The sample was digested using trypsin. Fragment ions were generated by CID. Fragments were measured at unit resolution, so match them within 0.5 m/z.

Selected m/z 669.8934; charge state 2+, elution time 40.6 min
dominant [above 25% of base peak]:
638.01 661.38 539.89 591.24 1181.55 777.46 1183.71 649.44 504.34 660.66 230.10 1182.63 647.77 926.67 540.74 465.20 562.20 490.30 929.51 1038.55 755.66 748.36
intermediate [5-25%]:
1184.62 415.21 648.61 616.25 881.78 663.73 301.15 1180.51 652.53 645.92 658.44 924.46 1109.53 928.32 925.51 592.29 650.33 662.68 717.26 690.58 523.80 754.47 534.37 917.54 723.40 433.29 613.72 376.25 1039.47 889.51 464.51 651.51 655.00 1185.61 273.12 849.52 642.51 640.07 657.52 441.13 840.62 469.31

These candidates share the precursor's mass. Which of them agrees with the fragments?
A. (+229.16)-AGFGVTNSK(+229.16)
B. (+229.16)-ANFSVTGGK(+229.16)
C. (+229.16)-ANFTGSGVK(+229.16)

Option B: (+229.16)-ANFSVTGGK(+229.16). Matched b and y fragment ions: 6 for A, 14 for B and 8 for C.

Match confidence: firm
Identified fragments: 273.12 [a1]; 301.15 [b1]; 376.25 [y1]; 415.21 [b2]; 433.29 [y2]; 490.30 [y3]; 534.37 [a3]; 562.20 [b3]; 591.24 [y4]; 592.29 [y4 iso1]; 649.44 [b4]; 650.33 [b4 iso1]; 660.66 [p-H2O++]; 748.36 [b5]; 777.46 [y6]; 849.52 [b6]; 889.51 [b7-NH3]; 924.46 [y7]; 1038.55 [y8]; 1039.47 [y8 iso1]